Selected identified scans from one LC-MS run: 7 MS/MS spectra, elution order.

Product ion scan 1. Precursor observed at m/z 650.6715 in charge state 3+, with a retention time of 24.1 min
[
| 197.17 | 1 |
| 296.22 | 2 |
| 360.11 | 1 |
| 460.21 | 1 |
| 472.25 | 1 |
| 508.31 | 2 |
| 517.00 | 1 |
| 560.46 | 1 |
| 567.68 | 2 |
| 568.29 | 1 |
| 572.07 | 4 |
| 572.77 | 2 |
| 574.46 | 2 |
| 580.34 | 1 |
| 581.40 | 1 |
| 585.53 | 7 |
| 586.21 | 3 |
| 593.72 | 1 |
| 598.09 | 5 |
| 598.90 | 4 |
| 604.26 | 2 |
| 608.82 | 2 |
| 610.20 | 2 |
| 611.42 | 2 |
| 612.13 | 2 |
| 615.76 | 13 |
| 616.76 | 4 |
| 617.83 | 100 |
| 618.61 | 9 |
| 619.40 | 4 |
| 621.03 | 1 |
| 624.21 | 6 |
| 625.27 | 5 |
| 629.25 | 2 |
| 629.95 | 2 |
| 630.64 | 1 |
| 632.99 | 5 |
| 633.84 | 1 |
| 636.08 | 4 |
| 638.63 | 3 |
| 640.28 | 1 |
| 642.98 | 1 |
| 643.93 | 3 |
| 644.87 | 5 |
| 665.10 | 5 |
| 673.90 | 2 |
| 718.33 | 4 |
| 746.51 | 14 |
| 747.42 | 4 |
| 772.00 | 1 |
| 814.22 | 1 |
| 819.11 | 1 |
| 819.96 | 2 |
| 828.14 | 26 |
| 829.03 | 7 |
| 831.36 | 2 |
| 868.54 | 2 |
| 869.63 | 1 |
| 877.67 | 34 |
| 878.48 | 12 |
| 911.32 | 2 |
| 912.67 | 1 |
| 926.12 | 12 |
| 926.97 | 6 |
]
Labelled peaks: 718.33 y6, 746.51 y13^2, 828.14 y14^2 +Y, 877.67 y15^2 +V, 926.12 y16^2 +P, 617.83 y16^3, 673.90 b12^2, 644.87 p-H2O^3
Candidate: VPVYYGHSESINVETKK
Probability: 0.99
Lower-ranked matches: none

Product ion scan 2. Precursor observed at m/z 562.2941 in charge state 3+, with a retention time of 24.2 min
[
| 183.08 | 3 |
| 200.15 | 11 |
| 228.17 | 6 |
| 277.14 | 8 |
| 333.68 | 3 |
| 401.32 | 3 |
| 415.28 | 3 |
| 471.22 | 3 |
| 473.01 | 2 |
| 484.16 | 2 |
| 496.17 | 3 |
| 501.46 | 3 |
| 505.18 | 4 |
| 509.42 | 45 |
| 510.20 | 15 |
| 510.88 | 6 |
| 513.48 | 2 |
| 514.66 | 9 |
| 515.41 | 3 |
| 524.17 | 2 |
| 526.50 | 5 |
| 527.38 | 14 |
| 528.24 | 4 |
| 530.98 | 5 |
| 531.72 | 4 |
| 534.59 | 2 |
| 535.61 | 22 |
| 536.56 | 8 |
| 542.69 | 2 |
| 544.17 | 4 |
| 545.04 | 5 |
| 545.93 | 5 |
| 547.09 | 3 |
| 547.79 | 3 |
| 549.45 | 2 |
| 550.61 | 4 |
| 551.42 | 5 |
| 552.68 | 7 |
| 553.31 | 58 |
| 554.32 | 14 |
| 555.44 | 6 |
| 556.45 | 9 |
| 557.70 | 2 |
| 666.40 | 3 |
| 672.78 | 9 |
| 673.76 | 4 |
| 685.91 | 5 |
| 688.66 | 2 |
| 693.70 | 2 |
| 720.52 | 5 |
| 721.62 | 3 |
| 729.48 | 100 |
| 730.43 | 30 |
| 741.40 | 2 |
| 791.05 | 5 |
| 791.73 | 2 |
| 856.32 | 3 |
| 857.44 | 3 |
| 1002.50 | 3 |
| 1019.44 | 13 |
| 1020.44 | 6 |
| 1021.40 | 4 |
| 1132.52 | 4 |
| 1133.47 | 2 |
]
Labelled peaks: 553.31 y5, 666.40 y6 +I, 415.28 y7^2 +Y, 672.78 y11^2, 729.48 y12^2 +I, 228.17 b2 +NI, 741.40 b6, 856.32 b7 +D, 1019.44 b8 +Y, 1132.52 b9 +I, 200.15 a2, 277.14 y5^2 or y7^3, 556.45 p-H2O^3, 554.32 y5+i, 1020.44 b8+i, 1133.47 b9+i
Candidate: NIIERDDYIPAHTK
Probability: 0.90
Lower-ranked matches: none

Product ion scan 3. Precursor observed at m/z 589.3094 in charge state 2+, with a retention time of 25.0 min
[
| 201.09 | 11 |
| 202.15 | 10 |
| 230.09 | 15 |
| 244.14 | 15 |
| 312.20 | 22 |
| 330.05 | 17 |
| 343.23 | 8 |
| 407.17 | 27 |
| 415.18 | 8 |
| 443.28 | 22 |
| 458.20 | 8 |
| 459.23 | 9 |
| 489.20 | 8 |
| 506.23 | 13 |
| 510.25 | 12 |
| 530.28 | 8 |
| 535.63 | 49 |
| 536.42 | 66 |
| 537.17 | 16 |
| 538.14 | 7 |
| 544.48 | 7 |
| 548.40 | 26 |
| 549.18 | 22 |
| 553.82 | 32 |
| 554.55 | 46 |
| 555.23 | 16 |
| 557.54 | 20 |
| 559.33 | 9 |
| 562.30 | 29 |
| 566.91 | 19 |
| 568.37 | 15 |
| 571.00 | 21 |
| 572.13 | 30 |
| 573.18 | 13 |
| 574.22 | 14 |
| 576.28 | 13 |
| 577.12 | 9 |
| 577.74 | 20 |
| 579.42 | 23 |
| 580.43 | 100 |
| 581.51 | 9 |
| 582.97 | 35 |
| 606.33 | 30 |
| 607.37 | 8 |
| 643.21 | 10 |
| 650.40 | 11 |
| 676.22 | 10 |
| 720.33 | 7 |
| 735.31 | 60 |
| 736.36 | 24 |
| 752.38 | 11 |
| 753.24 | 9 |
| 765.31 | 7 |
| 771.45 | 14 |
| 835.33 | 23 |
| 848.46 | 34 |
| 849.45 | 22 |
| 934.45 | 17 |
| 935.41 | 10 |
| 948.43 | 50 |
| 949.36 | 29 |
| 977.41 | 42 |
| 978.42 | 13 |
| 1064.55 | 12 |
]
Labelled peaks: 244.14 y2 +PK, 407.17 y3 +Y, 606.33 y5 +AQ, 735.31 y6 +E, 848.46 y7 +I, 977.41 y8 +E, 489.20 y8^2, 1064.55 y9 +S, 201.09 b2 +IS, 330.05 b3 +E, 443.28 b4 +I, 572.13 b5 +E, 643.21 b6 +A, 771.45 b7 +Q, 934.45 b8 +Y, 312.20 b3-H2O, 415.18 a4, 580.43 p-H2O^2, 573.18 b5+i, 607.37 y5+i, 736.36 y6+i, 849.45 y7+i, 935.41 b8+i, 978.42 y8+i
Candidate: ISEIEAQYPK
Probability: 0.99
Lower-ranked matches: none

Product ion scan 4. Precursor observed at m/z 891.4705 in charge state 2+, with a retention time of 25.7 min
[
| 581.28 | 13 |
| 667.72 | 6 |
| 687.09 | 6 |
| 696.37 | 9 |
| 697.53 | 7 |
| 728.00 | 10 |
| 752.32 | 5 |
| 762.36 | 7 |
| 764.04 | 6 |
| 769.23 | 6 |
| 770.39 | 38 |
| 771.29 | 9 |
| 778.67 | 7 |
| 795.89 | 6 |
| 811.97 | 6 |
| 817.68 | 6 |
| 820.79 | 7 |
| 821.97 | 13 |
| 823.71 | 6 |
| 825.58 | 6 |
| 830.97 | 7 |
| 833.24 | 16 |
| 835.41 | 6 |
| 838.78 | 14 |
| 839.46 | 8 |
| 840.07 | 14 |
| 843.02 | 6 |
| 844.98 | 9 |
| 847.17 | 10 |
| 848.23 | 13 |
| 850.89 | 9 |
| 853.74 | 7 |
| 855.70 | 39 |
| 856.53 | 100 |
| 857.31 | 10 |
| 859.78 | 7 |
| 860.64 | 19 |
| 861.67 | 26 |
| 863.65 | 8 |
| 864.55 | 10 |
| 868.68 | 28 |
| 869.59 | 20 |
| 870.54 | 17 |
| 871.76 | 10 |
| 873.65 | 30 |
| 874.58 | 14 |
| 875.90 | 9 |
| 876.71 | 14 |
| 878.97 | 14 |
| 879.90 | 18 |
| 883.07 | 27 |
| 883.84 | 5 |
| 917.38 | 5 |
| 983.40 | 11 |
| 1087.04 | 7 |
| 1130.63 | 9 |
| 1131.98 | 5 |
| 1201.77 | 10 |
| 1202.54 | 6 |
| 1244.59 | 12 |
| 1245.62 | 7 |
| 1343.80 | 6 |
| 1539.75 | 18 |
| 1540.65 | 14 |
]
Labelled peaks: 581.28 y5, 696.37 y6 +D, 983.40 y9 +TAD, 1130.63 y10 +F, 1244.59 y11 +N, 1343.80 y12 +V, 1539.75 y14 +PV, 770.39 y14^2, 1201.77 b11, 1245.62 y11+i, 1540.65 y14+i
Candidate: NKPVVNFTADDGVIHR
Probability: 0.90
Lower-ranked matches: none

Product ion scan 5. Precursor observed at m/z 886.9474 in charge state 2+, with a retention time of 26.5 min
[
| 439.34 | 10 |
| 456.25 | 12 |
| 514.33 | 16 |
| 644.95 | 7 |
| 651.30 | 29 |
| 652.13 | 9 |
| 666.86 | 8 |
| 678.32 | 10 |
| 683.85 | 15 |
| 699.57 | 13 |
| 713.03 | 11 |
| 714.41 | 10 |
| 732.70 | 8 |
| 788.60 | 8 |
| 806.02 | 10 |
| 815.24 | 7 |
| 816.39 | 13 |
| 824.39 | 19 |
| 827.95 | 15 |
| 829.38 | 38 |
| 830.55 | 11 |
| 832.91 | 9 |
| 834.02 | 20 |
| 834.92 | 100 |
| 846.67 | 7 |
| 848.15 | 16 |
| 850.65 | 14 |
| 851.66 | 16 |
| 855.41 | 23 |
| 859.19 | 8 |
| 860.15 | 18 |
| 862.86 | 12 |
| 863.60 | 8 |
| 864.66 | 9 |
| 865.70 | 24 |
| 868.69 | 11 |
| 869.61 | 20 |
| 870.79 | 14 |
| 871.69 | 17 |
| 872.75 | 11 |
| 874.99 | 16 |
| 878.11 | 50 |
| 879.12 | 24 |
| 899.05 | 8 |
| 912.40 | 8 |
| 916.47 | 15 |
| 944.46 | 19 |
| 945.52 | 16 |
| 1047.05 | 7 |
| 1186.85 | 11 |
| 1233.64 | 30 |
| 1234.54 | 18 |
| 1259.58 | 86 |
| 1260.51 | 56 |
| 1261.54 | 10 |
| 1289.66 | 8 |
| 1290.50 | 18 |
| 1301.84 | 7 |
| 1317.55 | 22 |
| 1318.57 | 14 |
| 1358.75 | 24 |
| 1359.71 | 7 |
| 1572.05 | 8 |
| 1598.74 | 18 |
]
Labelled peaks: 456.25 y4, 829.38 y8, 1259.58 y12, 514.33 b6, 815.24 b9 +PGF, 944.46 b10 +E, 1317.55 b14, 1598.74 b17 +PLA, 651.30 b8-NH3, 916.47 a10, 878.11 p-H2O^2, 652.13 b8-NH3+i, 830.55 y8+i, 1260.51 y12+i, 1318.57 b14+i
Candidate: SGGGVRPGFEGGQMPLAR
Probability: 0.90
Lower-ranked matches: none

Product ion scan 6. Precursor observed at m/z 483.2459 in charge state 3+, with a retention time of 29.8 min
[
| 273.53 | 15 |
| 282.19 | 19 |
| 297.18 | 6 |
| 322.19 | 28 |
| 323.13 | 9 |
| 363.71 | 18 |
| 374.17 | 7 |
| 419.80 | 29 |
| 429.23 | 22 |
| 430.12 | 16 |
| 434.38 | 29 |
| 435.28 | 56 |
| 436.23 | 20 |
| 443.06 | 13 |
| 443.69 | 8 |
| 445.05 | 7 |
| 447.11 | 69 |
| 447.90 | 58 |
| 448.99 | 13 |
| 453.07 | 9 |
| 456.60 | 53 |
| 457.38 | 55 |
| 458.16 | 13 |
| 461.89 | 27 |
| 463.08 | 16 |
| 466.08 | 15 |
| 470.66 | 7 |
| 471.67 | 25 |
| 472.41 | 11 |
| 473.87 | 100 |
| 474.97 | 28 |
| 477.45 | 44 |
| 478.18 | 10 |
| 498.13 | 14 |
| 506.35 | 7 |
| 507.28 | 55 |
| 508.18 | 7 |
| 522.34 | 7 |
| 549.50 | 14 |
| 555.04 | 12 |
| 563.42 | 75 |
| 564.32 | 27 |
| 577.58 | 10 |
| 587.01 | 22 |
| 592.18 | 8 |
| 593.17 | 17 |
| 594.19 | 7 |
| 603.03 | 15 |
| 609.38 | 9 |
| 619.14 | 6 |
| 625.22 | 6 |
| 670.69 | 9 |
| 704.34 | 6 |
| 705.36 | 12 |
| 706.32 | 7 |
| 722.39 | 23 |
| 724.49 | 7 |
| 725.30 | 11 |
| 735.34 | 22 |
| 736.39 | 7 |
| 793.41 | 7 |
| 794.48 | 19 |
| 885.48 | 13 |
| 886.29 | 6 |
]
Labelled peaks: 322.19 y2 +FR, 435.28 y3 +I, 563.42 y4 +Q, 363.71 y5^2 +Y, 722.39 b6, 885.48 b7 +Y, 507.28 b8^2 +Q, 704.34 b6-H2O, 434.38 b7-H2O^2, 477.45 p-H2O^3, 436.23 y3+i, 564.32 y4+i, 886.29 b7+i
Candidate: KLDYDSYQIFR
Probability: 0.90
Lower-ranked matches: none

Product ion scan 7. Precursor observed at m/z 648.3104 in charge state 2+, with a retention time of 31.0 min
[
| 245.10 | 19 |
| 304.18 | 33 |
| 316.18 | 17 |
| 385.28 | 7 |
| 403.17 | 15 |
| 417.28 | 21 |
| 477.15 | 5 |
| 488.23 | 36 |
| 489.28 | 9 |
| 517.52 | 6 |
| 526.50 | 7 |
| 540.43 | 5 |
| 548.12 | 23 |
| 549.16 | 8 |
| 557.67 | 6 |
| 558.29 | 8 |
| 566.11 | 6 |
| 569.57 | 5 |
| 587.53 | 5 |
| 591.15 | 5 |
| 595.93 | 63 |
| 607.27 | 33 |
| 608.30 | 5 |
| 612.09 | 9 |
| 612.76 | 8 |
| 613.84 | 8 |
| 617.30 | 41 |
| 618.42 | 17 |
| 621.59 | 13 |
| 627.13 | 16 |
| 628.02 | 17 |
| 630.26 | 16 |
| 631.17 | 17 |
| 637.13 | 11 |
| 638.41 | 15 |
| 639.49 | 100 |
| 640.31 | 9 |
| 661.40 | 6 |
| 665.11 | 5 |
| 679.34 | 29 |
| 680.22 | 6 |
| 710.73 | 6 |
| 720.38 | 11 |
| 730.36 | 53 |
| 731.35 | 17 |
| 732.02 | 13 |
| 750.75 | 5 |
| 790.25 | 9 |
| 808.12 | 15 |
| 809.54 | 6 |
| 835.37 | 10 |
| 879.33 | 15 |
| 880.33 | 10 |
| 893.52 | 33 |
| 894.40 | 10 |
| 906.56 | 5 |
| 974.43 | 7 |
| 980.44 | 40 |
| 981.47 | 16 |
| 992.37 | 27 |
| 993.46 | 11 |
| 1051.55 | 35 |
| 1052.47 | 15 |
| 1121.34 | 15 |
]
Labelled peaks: 304.18 y2 +ER, 417.28 y3 +I, 488.23 y4 +A, 617.30 y5 +E, 730.36 y6 +L, 893.52 y7 +Y, 980.44 y8 +S, 1051.55 y9 +A, 526.50 y9^2, 245.10 b2 +DE, 316.18 b3 +A, 403.17 b4 +S, 566.11 b5 +Y, 679.34 b6 +L, 879.33 b8 +EA, 992.37 b9 +I, 385.28 b4-H2O, 661.40 b6-H2O, 790.25 b7-H2O, 974.43 b9-H2O, 639.49 p-H2O^2, 489.28 y4+i, 618.42 y5+i, 680.22 b6+i, 731.35 y6+i, 880.33 b8+i, 894.40 y7+i, 981.47 y8+i, 993.46 b9+i, 1052.47 y9+i
Candidate: DEASYLEAIER
Probability: 0.99
Lower-ranked matches: none

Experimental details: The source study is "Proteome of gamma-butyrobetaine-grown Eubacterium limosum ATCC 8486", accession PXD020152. The analysed material came from Eubacterium limosum. Proteome of Eubacterium limosum grown on gamma-butyrobetaine to identify enzymes for its demethylation. Four biological replicate cultures were analyzed; comparison to lactate-grown cells comes from earlier datasets. Sample conditions: strain: ATCC 8486; genome: CP019962.1; material: cells; treatment: gamma-butyrobetaine as growth substrate; dose: 50 mM; medium: defined anaerobic low salt medium. The proteins had been digested by trypsin. The experiment used Orbitrap Fusion as its mass spectrometer. Fragment m/z values are accurate only to about 0.5.